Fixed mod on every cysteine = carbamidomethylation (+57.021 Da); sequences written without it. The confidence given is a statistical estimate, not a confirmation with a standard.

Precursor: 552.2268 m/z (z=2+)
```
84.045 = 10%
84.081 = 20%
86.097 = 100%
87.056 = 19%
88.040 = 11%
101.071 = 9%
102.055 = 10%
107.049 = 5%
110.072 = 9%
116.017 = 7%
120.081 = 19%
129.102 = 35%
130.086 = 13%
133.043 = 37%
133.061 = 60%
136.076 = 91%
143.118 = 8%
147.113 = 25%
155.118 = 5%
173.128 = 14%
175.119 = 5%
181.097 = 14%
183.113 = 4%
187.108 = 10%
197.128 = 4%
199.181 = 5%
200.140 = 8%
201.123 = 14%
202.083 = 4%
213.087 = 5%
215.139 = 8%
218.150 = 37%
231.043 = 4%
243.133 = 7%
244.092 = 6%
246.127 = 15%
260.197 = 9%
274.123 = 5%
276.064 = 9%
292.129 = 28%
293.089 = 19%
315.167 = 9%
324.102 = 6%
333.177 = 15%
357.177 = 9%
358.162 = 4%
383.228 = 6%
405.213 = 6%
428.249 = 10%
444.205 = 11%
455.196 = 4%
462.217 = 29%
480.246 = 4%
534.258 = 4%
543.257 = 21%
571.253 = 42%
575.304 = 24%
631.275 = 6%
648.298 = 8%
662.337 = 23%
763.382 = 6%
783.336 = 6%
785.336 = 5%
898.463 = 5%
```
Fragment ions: 133.061: y1; 293.089: y2; 292.129: b2; 405.213: b3; 534.258: b4; 648.298: b5; 276.064: y2-NH3; 631.275: b5-NH3; 357.177: int LEN; 84.045: immonium E-H2O; 86.097: immonium L/I; 87.056: immonium N; 101.071: immonium Q; 102.055: immonium E; 133.043: immonium C(cam); 136.076: immonium Y
Candidate sequences:
  YQLENYCN	very high, 98%
Elemental formula: C47H66N12O17S
Theoretical neutral mass: 1102.4390 Da
Mass error: +0.1 ppm
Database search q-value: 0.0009
Precursor neutral mass: 1102.439 Da
Stretches of unproven order: Y1-Q2

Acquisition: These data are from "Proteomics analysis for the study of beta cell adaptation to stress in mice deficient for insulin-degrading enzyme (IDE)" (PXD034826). The biological source of the sample is Mus musculus. Recorded for this sample: strain: NOD; material: pancreatic islets. Proteolysis was carried out with trypsin. MS/MS acquired on timsTOF. Fragment peaks have been charge-reduced to 1+ wherever their charge could be determined.